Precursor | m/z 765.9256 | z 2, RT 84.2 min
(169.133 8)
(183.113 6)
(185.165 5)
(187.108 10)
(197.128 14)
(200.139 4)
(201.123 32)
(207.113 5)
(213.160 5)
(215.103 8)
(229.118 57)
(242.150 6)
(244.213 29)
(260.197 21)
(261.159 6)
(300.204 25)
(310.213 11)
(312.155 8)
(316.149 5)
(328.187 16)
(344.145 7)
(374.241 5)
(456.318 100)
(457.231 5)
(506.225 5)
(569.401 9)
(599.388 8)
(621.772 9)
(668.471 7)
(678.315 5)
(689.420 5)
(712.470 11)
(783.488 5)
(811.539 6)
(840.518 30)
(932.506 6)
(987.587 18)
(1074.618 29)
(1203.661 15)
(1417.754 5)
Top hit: IDVESFGDVIPVLK 99%
PTMs: none; Share of listed intensity explained: 73%; Bonds covered: 10 of 13; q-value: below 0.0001; Protein: 4Fe-4S ferredoxin-type domain-containing protein (EHI_194430, C4LZV6); Precursor neutral mass: 1529.837 Da
Peaks accounted for: 169.133: int. PV-28, 185.165: int. VI-28, 187.108: int. DV-28, 197.128: int. PV, 201.123: a2, 213.160: int. VI, 215.103: int. DV, 229.118: b2, 260.197: y2, 310.213: int. VIP, 316.149: int. VES, 328.187: b3, 344.145: int. DVE, 456.318: y4, 457.231: b4, 569.401: y5, 668.471: y6, 840.518: y8, 987.587: y9, 1074.618: y10, 1203.661: y11, 1417.754: y13

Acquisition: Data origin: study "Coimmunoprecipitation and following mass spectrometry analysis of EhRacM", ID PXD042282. Sample organism: Entamoeba histolytica HM-1:IMSS. Recorded for this sample: strain: HM-1:IMSS; material: trophozoites; genotype: empty vector (pEhEx-HA mock); treatment: DSP crosslinking; medium: BIS medium; extract: anti-HA co-immunoprecipitation eluate. For digestion, trypsin was used. Mass spectrometer: Orbitrap Fusion Lumos.